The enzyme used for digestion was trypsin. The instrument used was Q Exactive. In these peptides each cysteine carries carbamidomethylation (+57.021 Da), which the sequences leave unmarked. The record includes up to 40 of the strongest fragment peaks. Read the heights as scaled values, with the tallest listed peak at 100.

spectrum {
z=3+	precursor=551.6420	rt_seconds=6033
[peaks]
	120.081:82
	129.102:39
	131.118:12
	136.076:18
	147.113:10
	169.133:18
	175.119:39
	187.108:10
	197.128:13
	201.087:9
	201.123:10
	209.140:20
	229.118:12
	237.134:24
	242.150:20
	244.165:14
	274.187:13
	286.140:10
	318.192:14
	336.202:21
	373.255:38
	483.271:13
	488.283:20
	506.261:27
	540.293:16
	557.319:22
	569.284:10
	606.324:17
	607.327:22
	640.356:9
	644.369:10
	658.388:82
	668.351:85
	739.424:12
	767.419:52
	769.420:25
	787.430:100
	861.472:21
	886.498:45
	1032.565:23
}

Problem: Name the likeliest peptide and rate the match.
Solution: HVVFGQVVEGLDVVR
Certainty: almost certain
Close rivals: none close

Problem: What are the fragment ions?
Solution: F immonium at 120.081; y1+ at 175.119; internal VE-CO at 201.123; a2+ at 209.140; internal VE at 229.118; b2+ at 237.134; y2+ at 274.187; internal VEG at 286.140; b3-H2O+ at 318.192; b3+ at 336.202; y3+ at 373.255; b4+ at 483.271; y4+ at 488.283; b5+ at 540.293; y10++ at 557.319; a6+ at 640.356; y6+ at 658.388; b6+ at 668.351; a7+ at 739.424; b7+ at 767.419; y7-H2O+ at 769.420; y7+ at 787.430; y8+ at 886.498

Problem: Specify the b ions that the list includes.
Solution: b2, b3, b4, b5, b6 and b7.

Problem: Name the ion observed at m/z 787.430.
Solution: The signal at m/z 787.430 corresponds to y7+, namely the last 7 residues (EGLDVVR), charge 1+.

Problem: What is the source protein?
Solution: Peptidyl-prolyl cis-trans isomerase (ppiaa, A0A8P4GLS2), residues 126 to 140.